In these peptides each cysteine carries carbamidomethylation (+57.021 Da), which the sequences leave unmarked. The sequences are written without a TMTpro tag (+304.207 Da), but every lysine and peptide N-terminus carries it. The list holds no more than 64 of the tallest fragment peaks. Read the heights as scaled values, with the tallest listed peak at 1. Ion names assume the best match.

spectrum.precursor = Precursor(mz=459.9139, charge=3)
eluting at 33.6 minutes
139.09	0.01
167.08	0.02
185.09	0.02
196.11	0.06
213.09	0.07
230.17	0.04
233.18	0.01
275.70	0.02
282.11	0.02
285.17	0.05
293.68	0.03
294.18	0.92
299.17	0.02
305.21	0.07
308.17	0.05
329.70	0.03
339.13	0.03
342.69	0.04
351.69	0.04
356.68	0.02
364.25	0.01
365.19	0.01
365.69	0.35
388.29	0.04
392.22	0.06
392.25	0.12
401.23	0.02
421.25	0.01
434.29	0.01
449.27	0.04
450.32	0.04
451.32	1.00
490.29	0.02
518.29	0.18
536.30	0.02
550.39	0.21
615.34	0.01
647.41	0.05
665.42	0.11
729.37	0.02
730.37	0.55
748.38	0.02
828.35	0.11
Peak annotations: 451.32 = y1; 730.37 = b5-98; 550.39 = y2; 518.29 = b3-98; 392.25 = b1; 828.35 = b5; 665.42 = y3; 305.21 = whole tag; 213.09 = int. PD; 647.41 = y3-18; 449.27 = b2; 275.70 = y2^2+; 185.09 = int. PD-28; 615.34 = b4-98; 364.25 = a1; 434.29 = y1-17
Suggested sequence: SGS[Phospho]PDVK
Certainty: high
Calculated mass: 1376.7198 Da
Precursor error: +0.1 ppm
Bond coverage: 5 of 6
From protein: DNA-binding protein SATB2 (SATB2, Q9UPW6)
Residues: 18-24
Species: Homo sapiens
Stretches of unproven order: S3-P4

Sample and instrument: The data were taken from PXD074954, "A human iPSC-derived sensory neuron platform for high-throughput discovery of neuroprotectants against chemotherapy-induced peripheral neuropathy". Species sampled: Homo sapiens. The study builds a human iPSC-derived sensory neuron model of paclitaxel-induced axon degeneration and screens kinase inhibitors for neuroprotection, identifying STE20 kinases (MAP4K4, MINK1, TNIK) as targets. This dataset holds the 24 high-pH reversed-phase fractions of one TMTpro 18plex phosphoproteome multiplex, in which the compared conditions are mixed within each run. Sample conditions: run type: fraction series; extract: Fe-NTA phosphopeptide enrichment; fraction: 14. The protease here was trypsin. Fragmentation by HCD; spectra measured on Orbitrap Ascend.